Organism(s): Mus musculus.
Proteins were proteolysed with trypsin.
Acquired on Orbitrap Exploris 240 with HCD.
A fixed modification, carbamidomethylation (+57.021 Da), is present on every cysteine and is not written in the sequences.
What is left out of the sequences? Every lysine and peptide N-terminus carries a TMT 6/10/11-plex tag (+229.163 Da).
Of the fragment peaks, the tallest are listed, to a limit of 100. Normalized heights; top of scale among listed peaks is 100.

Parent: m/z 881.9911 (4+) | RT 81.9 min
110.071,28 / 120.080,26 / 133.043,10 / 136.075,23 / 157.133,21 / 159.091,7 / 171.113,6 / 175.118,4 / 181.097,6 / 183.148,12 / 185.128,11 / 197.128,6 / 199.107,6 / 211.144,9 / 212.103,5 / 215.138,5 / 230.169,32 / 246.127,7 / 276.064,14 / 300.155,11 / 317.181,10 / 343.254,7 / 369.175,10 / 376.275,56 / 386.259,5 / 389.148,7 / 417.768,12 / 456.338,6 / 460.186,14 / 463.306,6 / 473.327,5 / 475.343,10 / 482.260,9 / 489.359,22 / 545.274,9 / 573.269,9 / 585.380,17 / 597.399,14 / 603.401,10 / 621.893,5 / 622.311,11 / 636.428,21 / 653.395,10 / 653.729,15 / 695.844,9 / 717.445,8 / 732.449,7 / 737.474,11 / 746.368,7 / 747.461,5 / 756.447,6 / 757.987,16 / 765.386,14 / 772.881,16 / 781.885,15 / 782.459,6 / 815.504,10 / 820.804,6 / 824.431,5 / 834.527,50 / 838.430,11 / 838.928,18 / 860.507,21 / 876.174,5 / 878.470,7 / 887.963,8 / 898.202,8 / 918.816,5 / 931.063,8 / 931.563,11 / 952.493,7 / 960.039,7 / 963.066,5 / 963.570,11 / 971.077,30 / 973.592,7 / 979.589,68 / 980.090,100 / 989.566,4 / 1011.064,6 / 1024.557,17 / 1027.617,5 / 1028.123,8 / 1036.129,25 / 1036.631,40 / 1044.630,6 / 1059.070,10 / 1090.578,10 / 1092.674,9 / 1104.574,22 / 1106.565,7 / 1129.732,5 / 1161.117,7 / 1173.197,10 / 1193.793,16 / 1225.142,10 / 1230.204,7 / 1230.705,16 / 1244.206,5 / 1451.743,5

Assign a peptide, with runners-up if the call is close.
1. LLEFQLALKDCEECIQLEPTFIK (prob. 0.99)

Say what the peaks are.
120.080 imm(F) | 133.043 imm(C(cam)) | 230.169 intact tag | 343.254 b1+ | 376.275 y1+ | 417.768 y5++ | 456.338 b2+ | 489.359 y2+ | 585.380 b3+ | 636.428 y3+ | 732.449 b4+ | 737.474 y4+ | 757.987 b9++ | 815.504 b10++ | 834.527 y5+ | 860.507 b5+ | 960.039 b12++ | 963.570 y6+ | 973.592 b6+ | 1024.557 b13++ | 1044.630 b7+ | 1104.574 b14++ | 1161.117 b15++ | 1225.142 b16++

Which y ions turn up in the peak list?
y1, y2, y3, y4, y5 and y6.